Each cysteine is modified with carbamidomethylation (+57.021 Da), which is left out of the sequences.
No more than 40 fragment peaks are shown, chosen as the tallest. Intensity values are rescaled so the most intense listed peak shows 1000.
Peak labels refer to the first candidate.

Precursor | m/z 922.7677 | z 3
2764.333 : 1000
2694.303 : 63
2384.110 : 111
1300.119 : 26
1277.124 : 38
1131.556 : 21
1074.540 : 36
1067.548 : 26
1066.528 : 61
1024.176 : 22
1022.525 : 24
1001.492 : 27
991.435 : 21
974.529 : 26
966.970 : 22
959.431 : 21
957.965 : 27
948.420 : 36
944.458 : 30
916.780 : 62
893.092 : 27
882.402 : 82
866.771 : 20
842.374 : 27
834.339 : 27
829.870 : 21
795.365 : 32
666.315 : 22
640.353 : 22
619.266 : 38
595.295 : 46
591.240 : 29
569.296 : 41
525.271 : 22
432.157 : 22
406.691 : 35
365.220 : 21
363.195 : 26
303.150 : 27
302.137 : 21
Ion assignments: {"363.195": "y(3)+ +TSR", "595.295": "y(5)+ +MT", "666.315": "y(6)+ +A", "795.365": "y(7)+ +E", "432.157": "b(4)+", "882.402": "b(8)+", "1066.528": "b(10)+ +IA", "842.374": "y(15)-NH3++"}
Candidates:
1. GCDVILSHIAPTNYDDLSEAMTTSR [0.90]
PTMs: only the fixed ones
Formula: C115H184N32O43S2
Precursor mass error: +6.4 ppm
Share of listed intensity explained: 14%
Bond coverage: 7 of 24
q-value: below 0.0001
From protein: CelR-family transcriptional regulator (CCNA_02367, A0A0H3CA99)
Residues: 126-150
Taxon: Caulobacter vibrioides

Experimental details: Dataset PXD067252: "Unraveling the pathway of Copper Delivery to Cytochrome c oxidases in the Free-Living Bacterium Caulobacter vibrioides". The sample was sourced from Caulobacter vibrioides NA1000. Sample details: strain: NA1000; material: whole cells. Proteins were cut into peptides with trypsin. Acquired on timsTOF Pro.